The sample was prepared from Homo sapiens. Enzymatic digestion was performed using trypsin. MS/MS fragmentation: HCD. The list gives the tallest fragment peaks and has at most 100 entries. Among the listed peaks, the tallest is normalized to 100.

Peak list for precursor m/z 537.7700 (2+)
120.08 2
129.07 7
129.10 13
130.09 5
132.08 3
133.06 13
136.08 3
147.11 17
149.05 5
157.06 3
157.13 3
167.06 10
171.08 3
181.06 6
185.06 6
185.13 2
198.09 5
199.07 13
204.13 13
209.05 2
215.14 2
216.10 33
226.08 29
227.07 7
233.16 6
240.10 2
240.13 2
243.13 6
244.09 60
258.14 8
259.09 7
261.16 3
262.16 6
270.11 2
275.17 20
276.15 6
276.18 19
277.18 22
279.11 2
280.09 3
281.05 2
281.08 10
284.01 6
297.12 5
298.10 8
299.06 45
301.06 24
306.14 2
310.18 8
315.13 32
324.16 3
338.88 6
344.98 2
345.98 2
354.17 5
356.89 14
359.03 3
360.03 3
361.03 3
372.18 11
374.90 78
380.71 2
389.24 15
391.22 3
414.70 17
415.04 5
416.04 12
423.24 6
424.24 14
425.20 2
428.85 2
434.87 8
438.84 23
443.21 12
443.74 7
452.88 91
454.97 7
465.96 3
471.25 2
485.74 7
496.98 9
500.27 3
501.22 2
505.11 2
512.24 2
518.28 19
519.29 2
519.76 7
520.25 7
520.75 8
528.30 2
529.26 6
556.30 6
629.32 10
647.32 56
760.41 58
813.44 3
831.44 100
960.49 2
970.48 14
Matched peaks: [(129.10, "y1-H2O"), (130.09, "y1-NH3"), (147.11, "y1"), (157.13, "int(AI-CO)"), (185.13, "int(AI)"), (215.14, "int(IE-CO)"), (216.10, "a2"), (226.08, "b2-H2O"), (227.07, "b2-NH3"), (243.13, "int(IE)"), (244.09, "b2"), (258.14, "y2-H2O"), (259.09, "int(EE)"), (297.12, "b3-H2O"), (298.10, "b3-NH3"), (315.13, "b3"), (354.17, "int(IEE-H2O)"), (372.18, "int(IEE)"), (380.71, "y6^2+"), (389.24, "y3"), (443.21, "int(Q(deam)AIE)"), (500.27, "y4-H2O"), (501.22, "int(EELE)"), (518.28, "y4"), (529.26, "precursor-NH3^2+"), (629.32, "y5-H2O"), (647.32, "y5"), (760.41, "y6"), (813.44, "y7-H2O"), (831.44, "y7"), (960.49, "y8")]
Top candidate: NQ(deam)AIEELEK, 55%; alternatively N(deam)QAIEELEK, 45%
Localization is not certain.
Protein: Serine/threonine-protein kinase 26 (STK26, Q9P289); Residues: 375-383; Taxon: Homo sapiens; Measured neutral mass: 1073.525 Da